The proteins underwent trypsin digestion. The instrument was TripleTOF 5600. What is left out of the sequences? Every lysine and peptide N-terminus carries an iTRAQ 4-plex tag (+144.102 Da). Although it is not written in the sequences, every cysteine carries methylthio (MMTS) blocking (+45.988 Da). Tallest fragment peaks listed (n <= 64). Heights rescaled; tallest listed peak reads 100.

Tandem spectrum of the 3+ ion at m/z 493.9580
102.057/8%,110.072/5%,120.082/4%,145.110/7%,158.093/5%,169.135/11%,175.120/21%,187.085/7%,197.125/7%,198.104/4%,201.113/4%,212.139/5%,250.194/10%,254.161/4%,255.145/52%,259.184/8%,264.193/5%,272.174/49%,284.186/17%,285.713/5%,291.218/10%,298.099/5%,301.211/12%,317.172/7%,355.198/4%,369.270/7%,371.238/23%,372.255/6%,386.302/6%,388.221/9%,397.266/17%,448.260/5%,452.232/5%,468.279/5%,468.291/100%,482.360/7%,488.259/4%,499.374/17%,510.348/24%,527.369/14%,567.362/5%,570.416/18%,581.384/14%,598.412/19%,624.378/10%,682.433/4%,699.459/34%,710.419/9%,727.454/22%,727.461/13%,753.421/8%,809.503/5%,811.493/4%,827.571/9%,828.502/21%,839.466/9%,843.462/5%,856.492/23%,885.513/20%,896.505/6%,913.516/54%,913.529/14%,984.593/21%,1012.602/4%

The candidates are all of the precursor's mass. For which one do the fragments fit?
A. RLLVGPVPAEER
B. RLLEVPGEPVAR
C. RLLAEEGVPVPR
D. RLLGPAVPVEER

The answer is C, RLLAEEGVPVPR. Matched ions (b and y): 4 for A, 4 for B, 16 for C and 4 for D.

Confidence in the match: 0.99
Peak identities: 468.29 y4 | 913.52 b7 | 255.15 y2-17 | 272.17 y2 | 699.46 a5 | 510.35 b3-17 | 371.24 y3 | 856.49 b6 | 984.59 a8 | 175.12 y1 | 828.50 a6 | 598.41 b4 | 570.42 a4 | 397.27 b2-17 | 284.19 y5(2+) | 581.38 b4-17 | 527.37 b3 | 727.46 b5 | 301.21 b1 | 624.38 y6 | 710.42 b5-17 | 839.47 b6-17 | 753.42 y7 | 145.11 tag ion | 896.51 b7-17 | 386.30 a2 | 158.09 y1-17 | 567.36 y5 | 448.26 b7-18(2+) | 264.19 b3(2+) | 254.16 y2-18 | 1012.60 b8